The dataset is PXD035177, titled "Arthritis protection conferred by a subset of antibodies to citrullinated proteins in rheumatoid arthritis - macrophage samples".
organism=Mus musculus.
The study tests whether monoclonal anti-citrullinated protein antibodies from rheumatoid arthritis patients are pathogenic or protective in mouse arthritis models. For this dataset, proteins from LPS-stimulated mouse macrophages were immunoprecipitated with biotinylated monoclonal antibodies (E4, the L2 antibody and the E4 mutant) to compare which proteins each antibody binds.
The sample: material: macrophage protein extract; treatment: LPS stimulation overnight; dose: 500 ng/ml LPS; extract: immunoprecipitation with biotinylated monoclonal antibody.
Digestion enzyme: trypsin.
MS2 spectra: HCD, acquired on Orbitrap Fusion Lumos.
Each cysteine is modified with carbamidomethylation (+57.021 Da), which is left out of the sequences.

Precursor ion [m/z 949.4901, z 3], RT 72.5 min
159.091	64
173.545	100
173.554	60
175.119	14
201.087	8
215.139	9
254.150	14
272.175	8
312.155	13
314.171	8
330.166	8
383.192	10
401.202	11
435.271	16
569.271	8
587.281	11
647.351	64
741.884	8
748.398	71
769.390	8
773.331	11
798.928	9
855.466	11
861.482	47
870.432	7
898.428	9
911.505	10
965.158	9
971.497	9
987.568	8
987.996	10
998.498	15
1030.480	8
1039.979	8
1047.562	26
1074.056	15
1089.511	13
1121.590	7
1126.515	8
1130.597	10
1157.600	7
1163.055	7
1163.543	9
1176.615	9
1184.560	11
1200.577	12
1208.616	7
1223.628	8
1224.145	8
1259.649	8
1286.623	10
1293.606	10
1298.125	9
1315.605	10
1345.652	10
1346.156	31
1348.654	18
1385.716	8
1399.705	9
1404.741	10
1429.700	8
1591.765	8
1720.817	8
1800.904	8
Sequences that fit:
1. ESLAWLSLVKEELGDEWLTPDLFR, probability 0.99
Modifications: none | Chemical formula: C132H200N30O40 | Bond coverage: 11 of 23 | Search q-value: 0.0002 | Organism: Mus musculus | Neutral mass: 2845.448 Da | Residues the ladder does not order: E1-L3, S7-L13, G14-E16, P20-D21, L22-F23
Labelled peaks:
y_6 748.398
y_5 647.351
immonium W 159.091
y_7 861.482
y_8 1047.562
y_11 1348.654
y_3 435.271
y_18(2+) 1074.056
y_1 175.119
b_3-H2O 312.155
b_4 401.202
b_5 587.281
b_4-H2O 383.192
y_19(2+) 1130.597
int LT 215.139
b_5-H2O 569.271
b_7-H2O 769.390
b_3 330.166
y_20(2+) 1223.628
y_19-H2O(2+) 1121.590